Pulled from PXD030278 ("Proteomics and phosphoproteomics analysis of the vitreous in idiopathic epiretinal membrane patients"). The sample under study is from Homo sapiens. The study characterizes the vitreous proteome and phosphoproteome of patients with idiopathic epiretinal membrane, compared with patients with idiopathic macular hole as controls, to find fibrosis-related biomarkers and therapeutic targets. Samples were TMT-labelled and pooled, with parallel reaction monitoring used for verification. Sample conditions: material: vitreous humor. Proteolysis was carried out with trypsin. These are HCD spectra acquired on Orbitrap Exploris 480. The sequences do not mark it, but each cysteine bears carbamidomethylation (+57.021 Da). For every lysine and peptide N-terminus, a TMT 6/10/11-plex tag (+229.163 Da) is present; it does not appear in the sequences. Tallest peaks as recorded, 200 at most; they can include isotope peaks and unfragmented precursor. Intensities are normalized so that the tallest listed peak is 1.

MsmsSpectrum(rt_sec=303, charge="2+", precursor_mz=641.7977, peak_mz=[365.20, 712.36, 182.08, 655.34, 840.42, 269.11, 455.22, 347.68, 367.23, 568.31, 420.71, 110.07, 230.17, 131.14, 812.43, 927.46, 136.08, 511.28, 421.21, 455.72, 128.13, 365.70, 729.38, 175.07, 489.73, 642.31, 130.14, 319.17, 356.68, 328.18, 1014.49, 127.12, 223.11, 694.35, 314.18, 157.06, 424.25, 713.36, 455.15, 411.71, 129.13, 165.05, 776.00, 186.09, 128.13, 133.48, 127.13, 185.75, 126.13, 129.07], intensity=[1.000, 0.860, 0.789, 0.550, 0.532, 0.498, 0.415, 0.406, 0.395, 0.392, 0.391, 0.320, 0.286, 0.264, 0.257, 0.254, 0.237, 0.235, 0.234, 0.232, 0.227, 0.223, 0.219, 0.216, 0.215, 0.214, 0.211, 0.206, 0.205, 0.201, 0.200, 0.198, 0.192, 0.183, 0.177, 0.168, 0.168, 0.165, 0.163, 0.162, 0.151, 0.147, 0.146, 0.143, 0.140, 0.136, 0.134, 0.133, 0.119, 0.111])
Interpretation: HGSGSGQSSSY
Reliability: 99%
Modifications: only the fixed ones | Chemical formula: C49[13C]4H80N15[15N]O21 | Share of listed intensity explained: 78% | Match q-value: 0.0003 | Protein match: Hornerin (HRNR, Q86YZ3) | Organism: Homo sapiens | Neutral mass: 1281.581 Da
Peaks accounted for: H immonium = 110.07, reporter ion = 126.13, reporter ion = 127.12, reporter ion = 127.13, reporter ion = 128.13, reporter ion = 128.13, reporter ion = 129.13, reporter ion = 130.14, reporter ion = 131.14, Y immonium = 136.08, internal-SS-H2O = 157.06, internal-SS = 175.07, y1 = 182.08, internal-GQ = 186.09, cleaved tag = 230.17, y2 = 269.11, b5-H2O(2+) = 319.17, b5(2+) = 328.18, b6-H2O(2+) = 347.68, b6(2+) = 356.68, b1 = 367.23, b7-H2O(2+) = 411.71, b7(2+) = 420.71, b7(2+) iso1 = 421.21, b2 = 424.25, b8-H2O(2+) = 455.22, b8-H2O(2+) iso1 = 455.72, b3 = 511.28, b4 = 568.31, b5 = 655.34, b6-H2O = 694.35, b6 = 712.36, b6 iso1 = 713.36, a7 = 812.43, b7 = 840.42, b8 = 927.46, b9 = 1014.49